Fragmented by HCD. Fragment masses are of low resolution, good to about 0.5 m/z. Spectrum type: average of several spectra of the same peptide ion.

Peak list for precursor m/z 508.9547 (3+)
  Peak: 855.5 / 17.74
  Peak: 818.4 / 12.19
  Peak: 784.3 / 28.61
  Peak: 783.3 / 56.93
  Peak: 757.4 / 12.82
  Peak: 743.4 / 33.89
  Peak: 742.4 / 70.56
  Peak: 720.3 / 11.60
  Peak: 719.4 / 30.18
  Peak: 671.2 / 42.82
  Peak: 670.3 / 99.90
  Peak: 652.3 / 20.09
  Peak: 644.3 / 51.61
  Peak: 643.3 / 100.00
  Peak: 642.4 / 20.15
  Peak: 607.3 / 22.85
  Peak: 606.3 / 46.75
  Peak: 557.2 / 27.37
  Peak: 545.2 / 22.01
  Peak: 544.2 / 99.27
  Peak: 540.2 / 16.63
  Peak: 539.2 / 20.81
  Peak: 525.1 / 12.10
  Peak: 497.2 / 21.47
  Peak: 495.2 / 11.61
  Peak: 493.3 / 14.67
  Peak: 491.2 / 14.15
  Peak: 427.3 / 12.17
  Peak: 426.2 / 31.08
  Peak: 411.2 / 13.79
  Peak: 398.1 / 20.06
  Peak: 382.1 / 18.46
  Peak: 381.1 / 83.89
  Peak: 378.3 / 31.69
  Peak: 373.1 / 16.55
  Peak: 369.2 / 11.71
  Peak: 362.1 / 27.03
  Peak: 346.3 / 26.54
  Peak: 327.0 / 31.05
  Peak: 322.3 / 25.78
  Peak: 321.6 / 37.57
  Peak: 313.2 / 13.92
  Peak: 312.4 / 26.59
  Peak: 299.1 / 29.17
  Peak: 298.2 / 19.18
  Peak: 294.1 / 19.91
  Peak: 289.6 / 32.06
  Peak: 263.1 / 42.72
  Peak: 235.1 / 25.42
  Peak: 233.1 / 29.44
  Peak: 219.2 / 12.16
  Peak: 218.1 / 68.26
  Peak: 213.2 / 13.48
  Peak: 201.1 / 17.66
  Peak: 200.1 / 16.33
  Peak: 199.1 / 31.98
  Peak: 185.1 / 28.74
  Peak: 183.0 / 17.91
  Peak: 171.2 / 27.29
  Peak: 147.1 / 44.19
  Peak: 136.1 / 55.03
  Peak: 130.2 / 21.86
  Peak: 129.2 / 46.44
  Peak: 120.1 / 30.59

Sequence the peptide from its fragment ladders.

The precursor at m/z 508.9547 with charge 3+ has a neutral mass of 1523.842 Da.

Reading from the C-terminal end, the y series starts at water plus a proton (19.018):
y1 147.1: +128.1 = K/Q
y2 218.1: +71.0 = A
y3 381.1: +163.0 = Y
y4 544.2: +163.1 = Y
y5 643.3: +99.1 = V
y6 742.4: +99.1 = V
y7 855.5: +113.1 = L/I
The gap from the last y ion to the whole peptide (MH+) is 669.3, which corresponds to a stretch of undetermined residues

b ladder from the N-terminus, baseline proton = 1.007:
b? 373.1: +372.1 = perhaps W + W
b? 557.2: +184.1 = a gap that may be A + L/I, or P + S (this step gives no order)
b? 670.3: +113.1 = L/I
b? 783.3: +113.0 = L/I

So far the sequence reads <372.1><184.1>LLVVYYA(K/Q), with masses in place of the unread parts. Any L could be I.

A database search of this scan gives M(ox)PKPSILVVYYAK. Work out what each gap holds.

372.1: M(ox)PK, 372.183 by calculation
184.1: PS, 184.085 by calculation
Total: 1523.842 Da calculated, 1523.842 Da from the precursor.

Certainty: high, 99%
Matched peaks:
136.1,imm Y
147.1,y1
218.1,y2
322.3,y5++
373.1,b3
381.1,y3
382.1,y3 13C
491.2,b9++
539.2,b5-H2O
544.2,y4
545.2,y4 13C
557.2,b5
643.3,y5
644.3,y5 13C
652.3,b6-H2O
670.3,b6
671.2,b6 13C
742.4,y6
743.4,y6 13C
783.3,b7
784.3,b7 13C
855.5,y7